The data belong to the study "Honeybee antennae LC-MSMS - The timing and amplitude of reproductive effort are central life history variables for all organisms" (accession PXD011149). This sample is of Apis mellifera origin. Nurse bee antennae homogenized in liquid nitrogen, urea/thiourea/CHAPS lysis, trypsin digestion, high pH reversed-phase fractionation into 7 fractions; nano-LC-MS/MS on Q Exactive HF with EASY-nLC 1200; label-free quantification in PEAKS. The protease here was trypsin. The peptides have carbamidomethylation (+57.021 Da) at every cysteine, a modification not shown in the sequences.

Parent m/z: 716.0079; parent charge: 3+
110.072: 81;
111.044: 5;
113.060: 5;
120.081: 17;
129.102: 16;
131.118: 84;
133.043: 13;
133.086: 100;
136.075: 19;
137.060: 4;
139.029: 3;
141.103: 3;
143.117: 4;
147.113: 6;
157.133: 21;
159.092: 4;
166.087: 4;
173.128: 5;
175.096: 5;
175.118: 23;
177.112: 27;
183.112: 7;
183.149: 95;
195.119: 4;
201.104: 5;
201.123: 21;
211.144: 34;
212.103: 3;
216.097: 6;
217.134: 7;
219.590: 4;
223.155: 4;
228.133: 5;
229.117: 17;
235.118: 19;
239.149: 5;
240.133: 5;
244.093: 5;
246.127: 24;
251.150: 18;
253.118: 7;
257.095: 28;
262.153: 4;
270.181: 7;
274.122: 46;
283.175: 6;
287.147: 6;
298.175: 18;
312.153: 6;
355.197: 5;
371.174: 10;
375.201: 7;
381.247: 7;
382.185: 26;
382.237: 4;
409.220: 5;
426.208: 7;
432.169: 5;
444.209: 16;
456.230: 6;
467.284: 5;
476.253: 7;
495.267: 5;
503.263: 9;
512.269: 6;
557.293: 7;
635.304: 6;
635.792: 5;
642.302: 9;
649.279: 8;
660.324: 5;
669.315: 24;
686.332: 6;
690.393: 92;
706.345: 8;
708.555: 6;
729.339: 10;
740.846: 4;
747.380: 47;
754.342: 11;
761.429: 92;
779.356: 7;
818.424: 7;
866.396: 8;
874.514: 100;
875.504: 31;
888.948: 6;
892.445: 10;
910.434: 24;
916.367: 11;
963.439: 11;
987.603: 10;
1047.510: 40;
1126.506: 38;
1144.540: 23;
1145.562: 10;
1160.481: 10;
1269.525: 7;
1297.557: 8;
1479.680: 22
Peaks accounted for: 166.087 = y1, 253.118 = y2, 503.263 = y4, 747.380 = y6, 910.434 = y7, 1047.510 = y8, 1144.540 = y9, 274.122 = b2, 371.174 = b3, 892.445 = y7-H2O, 779.356 = y14-H2O^2, 246.127 = a2, 298.175 = int. PLS, 355.197 = int. PLSG, 382.185 = int. PFH, 495.267 = int. PFHI, 642.302 = int. PHYPF, 110.072 = immonium H, 120.081 = immonium F, 133.043 = immonium C(cam), 136.075 = immonium Y
Possible peptides:
1. ICPLSGSEASPHYPFHISF, probability 99%
PTMs: only the fixed ones
Formula: C99H140N24O28S
Theoretical neutral mass: 2144.9990 Da
Precursor error: +1.4 ppm
Matched intensity: 26%